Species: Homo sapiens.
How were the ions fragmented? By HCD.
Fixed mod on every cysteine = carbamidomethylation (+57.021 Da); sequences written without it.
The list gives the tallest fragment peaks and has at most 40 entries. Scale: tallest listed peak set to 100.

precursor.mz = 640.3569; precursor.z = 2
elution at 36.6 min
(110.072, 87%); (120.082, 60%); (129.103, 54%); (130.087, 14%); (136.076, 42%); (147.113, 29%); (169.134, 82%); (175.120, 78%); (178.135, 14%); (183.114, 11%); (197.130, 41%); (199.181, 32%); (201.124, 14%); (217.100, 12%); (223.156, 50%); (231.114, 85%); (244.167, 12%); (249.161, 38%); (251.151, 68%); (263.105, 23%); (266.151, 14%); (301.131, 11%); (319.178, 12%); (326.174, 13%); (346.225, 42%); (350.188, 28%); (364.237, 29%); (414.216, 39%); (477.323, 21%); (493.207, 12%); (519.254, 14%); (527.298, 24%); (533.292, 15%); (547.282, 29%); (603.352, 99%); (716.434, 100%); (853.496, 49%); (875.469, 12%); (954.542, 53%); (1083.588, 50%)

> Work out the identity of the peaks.
y1 175.120, y5 603.352, y6 716.434, y7 853.496, y8 954.542, y9 1083.588, b2 197.130, b3 326.174, y9-H2O++ 533.292, a2 169.134, internal-IS-H2O 183.114, internal-IS 201.124, internal-HI-CO 223.156, internal-HI 251.151, imm H 110.072

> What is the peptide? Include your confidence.
PVQ[+0.9840]THISEVIR
How sure: 0.99
Other contenders: none

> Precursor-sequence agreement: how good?
The error is +4.7 ppm, given a calculated m/z of 640.3539.